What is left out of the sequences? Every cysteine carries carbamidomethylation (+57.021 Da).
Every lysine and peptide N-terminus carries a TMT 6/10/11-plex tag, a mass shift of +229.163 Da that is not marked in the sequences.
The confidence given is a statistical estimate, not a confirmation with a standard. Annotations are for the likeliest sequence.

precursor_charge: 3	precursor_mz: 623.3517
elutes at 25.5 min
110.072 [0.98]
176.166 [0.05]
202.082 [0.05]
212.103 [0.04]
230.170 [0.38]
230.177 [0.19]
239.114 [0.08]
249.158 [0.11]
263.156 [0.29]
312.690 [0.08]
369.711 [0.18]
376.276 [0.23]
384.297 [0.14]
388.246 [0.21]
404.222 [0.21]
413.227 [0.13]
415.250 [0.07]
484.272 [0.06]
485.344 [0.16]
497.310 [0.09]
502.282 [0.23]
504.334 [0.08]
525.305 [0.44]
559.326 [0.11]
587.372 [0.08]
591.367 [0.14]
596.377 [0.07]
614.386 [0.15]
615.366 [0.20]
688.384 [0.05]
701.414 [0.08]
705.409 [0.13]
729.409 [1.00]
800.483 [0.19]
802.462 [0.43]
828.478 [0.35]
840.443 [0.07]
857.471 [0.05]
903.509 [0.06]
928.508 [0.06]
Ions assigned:
376.276 y1 +K
504.334 y2 +Q
591.367 y3 +S
705.409 y4 +N
802.462 y5 +P
903.509 y6 +T
415.250 b2 +GQ
502.282 b3 +S
615.366 b4 +I
729.409 b5 +N
828.478 b6 +V
688.384 y4-NH3
484.272 b3-H2O
587.372 a4
701.414 a5
800.483 a6
202.082 internal NS
212.103 internal PN
239.114 internal HT
110.072 imm H
230.170 cleaved tag
Best hit: GQSINVHTPNSQK (prob. 0.99)
Calculated mass: 1867.0318 Da | Error: +0.8 ppm | Explained intensity: 64% | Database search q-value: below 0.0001 | From protein: Serine/threonine-protein kinase VRK2 (VRK2, Q86Y07) | Species: Homo sapiens | Neutral mass: 1867.033 Da | Residues the ladder does not order: G1-Q2

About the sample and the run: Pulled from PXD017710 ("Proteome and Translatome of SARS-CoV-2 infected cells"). Biological source: Homo sapiens. Sample conditions: run type: fraction series; material: cells; fraction: 7. Proteins were digested with trypsin. Peptides were fragmented with HCD and the spectra were recorded on Q Exactive HF.